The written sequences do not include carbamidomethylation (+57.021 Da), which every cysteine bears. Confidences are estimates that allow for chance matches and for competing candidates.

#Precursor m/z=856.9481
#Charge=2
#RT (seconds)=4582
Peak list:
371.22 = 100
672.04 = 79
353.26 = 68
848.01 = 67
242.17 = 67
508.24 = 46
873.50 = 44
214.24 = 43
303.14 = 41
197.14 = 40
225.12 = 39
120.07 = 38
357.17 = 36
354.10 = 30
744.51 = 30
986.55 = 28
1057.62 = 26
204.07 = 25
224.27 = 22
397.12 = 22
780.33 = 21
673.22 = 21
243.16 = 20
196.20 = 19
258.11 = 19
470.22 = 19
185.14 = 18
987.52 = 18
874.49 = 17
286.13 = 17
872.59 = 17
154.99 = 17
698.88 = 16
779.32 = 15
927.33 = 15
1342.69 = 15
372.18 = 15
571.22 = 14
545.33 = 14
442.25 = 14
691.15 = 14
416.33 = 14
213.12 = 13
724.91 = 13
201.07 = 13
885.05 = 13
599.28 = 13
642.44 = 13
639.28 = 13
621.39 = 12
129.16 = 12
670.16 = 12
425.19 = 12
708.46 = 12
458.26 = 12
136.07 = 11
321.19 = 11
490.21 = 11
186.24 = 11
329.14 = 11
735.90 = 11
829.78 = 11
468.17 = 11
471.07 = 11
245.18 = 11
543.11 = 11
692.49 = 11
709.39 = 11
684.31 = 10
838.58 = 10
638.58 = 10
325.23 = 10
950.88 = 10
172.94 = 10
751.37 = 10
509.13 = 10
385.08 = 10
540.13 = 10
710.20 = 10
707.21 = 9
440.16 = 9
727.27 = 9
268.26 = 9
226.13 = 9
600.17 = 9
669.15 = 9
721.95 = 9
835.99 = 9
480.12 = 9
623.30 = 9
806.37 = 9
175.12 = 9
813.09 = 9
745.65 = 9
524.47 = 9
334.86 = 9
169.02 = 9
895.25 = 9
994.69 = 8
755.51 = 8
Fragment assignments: 204.07 is y2 +GK, 303.14 is y3 +V, 416.33 is y4 +I, 545.33 is y5 +E, 744.51 is y7 +AQ, 873.50 is y8 +E, 986.55 is y9 +I, 1057.62 is y10 +A, 623.30 is y12^2 +GM, 1342.69 is y13 +P, 672.04 is y13^2, 242.17 is b2 +QL, 371.22 is b3 +E, 468.17 is b4 +P, 727.27 is b7 +GMA, 129.16 is y1-H2O, 225.12 is b2-NH3, 353.26 is b3-H2O, 508.24 is b5-NH3, 639.28 is b6-NH3, 214.24 is a2, 848.01 is precursor-H2O^2, 372.18 is b3 iso1, 509.13 is b5-NH3 iso1, 745.65 is y7 iso1, 874.49 is y8 iso1, 987.52 is y9 iso1
Top hit: QLEPGMAIEAQEIVGK
Probability correct: 99%
Other candidates: none in contention
Molecular formula: C74H125N19O25S; Mass error: +0.1 ppm; Intensity explained: 47%; Backbone bonds with an ion: 11 of 15; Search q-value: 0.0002; Protein match: Uncharacterized protein (NS258_07955, A0A147J9Y5); Neutral mass: 1711.882 Da; Stretches of unproven order: Q1-L2, G5-M6, A10-Q11, G15-K16

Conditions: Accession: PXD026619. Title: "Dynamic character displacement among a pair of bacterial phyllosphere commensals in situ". Species listed for the study: Rhizobium sp. Leaf68 and Sphingomonas sp. Leaf257. Proteolytic enzyme: trypsin. Instrument: Orbitrap Fusion, HCD. Fragment tolerance: 0.5 m/z.